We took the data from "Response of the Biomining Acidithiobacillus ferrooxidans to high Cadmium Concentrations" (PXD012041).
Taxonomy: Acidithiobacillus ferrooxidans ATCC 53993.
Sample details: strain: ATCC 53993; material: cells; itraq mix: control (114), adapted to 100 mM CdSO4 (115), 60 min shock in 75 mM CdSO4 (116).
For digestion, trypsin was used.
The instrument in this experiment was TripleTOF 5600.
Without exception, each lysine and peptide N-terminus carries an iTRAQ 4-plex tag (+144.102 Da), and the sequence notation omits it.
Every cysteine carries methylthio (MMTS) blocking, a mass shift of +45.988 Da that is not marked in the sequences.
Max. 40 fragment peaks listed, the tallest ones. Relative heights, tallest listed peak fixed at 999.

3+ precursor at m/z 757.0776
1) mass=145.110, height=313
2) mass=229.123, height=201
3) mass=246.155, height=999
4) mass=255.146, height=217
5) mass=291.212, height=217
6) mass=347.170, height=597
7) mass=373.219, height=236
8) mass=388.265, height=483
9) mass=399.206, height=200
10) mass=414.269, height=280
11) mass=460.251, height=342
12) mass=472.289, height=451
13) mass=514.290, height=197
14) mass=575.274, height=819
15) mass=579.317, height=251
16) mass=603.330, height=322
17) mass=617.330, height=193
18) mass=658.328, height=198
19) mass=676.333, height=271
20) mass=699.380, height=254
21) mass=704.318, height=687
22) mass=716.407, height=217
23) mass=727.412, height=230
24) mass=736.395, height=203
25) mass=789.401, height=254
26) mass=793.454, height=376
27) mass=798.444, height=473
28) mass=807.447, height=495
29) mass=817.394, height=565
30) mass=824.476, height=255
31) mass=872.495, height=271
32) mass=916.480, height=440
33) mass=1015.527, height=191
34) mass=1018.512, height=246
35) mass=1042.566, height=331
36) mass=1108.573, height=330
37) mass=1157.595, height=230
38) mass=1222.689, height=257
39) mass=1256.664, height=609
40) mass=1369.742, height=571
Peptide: SDLDELVVTDTIPLRPDAR
ID confidence: 99%
Runners-up: none found
Theoretical neutral mass: 2268.2083 Da
Precursor mass error: +1.2 ppm
Explained intensity: 42%
Backbone bonds with an ion: 10 of 18
Protein's organism: Acidithiobacillus ferrooxidans
Neutral mass: 2268.211 Da
Order not fixed by the main ion series: S1-D2, T9-I12, L14-D17, A18-R19
Assignments:
  145.110 intact tag
  246.155 y2
  347.170 b2
  460.251 b3
  575.274 b4
  704.318 b5
  727.412 y6
  807.447 y7-NH3
  817.394 b6
  824.476 y7
  916.480 b7
  1015.527 b8
Probably mixed in: IVDMLVGEQLPR, 2+, precursor 757.42. Ions: b3 472.289, b4 603.330, y6 699.380, b5 716.407, y7 798.444, b7 872.495, y9 1042.566, y10 1157.595, y11 1256.664